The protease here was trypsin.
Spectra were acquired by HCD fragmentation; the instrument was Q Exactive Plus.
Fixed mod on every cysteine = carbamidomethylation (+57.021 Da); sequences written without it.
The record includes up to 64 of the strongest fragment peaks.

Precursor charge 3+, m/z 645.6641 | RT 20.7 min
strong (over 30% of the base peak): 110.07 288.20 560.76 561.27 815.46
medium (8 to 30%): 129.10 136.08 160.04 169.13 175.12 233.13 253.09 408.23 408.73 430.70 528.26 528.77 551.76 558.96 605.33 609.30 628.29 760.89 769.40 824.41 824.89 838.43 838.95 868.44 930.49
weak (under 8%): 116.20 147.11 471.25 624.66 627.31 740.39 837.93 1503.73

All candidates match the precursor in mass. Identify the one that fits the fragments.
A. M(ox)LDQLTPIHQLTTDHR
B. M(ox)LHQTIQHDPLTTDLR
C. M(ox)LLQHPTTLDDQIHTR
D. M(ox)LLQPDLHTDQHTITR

M(ox)LHQTIQHDPLTTDLR, candidate B. The b and y ions that match come to 3 for A, 13 for B, 3 for C and 2 for D.

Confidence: secure, 99%
Interpreted peaks:
immonium H	110.07
y1	175.12
a2	233.13
internal-HD	253.09
y2	288.20
y7²⁺	408.23
b9-H2O²⁺	551.76
y14³⁺	558.96
b9²⁺	560.76
y5	605.33
b10²⁺	609.30
b6	740.39
y13-NH3²⁺	760.89
y13²⁺	769.40
y7	815.46
b14²⁺	824.41
y14²⁺	837.93
y14²⁺+i	838.43
b7	868.44
y8	930.49